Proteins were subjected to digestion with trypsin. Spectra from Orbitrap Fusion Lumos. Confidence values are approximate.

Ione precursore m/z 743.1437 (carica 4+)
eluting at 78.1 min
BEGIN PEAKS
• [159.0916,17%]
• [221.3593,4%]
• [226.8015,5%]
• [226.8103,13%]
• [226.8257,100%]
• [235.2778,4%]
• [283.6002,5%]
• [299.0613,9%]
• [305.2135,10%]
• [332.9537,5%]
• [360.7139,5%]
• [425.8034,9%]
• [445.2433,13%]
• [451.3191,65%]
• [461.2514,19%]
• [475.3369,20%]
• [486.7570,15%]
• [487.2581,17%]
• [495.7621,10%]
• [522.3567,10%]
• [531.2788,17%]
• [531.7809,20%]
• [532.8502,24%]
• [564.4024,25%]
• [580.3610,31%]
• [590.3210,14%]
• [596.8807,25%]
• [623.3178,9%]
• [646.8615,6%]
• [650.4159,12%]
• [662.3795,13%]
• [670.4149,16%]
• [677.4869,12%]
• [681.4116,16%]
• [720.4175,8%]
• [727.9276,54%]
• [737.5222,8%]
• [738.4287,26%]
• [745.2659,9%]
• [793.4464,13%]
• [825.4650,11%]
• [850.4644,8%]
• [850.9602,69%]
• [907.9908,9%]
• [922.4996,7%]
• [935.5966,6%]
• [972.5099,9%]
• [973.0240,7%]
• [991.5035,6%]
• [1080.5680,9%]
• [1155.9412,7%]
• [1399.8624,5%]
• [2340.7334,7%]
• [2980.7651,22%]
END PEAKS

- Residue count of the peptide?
  18 amino acid residues.

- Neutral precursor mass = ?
  A neutral mass of 2968.546 Da follows from (m/z − 1.00728) × 4.

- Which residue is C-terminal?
  Lysine, K.

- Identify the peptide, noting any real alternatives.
  [TMTpro]-K[TMTpro]LVDQFDMDWGSNSGTEK[TMTpro] (99%)

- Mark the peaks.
  159.0916: immonium W
305.2135: cleaved tag
360.7139: y4-18^2
425.8034: b2^2
451.3191: y1
461.2514: y6-18^2
475.3369: b3^2
532.8502: b4^2
580.3610: y2
596.8807: b5^2
670.4149: b6^2
681.4116: y3
720.4175: y4-18
727.9276: b7^2
737.5222: b1
738.4287: y4
793.4464: b8^2
825.4650: y5
850.9602: b9^2
972.5099: b11^2

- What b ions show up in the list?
  b1, b2, b3, b4, b5, b6, b7, b8, b9 and b11.